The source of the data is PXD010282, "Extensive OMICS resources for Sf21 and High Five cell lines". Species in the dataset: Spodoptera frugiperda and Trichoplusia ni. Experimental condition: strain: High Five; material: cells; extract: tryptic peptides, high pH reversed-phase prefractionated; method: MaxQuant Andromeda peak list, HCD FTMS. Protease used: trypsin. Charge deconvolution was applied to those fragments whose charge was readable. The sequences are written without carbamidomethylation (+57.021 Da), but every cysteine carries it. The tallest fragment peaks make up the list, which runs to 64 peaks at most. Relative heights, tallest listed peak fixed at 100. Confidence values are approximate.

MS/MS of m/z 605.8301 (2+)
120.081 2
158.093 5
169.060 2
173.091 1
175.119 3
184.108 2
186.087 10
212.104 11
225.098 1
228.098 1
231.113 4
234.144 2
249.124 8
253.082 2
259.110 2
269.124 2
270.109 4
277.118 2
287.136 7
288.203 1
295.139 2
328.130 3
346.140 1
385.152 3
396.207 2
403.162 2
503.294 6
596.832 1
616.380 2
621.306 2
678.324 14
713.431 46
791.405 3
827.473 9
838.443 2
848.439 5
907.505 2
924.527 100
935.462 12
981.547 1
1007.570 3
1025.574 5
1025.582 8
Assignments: a2 at 158.093 | b2-NH3 at 169.060 | int(AT) at 173.091 | y1 at 175.119 | int(PN-CO) at 184.108 | b2 at 186.087 | int(PN) at 212.104 | b3-H2O at 269.124 | b3-NH3 at 270.109 | b3 at 287.136 | y2 at 288.203 | y4 at 503.294 | y5 at 616.380 | y6 at 713.431 | y7 at 827.473 | y8-NH3 at 907.505 | y8 at 924.527 | y9-H2O at 1007.570 | y9 at 1025.574
Match: NATPNPISQLR (confidence 99%)
PTMs: none | Bonds covered: 8 of 10 | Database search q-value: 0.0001 | Source protein: Coiled-coil domain-containing protein 137 isoform X1 (LOC113494874, A0A7E5VLJ1) | Residues: 81-91 | Neutral mass: 1209.646 Da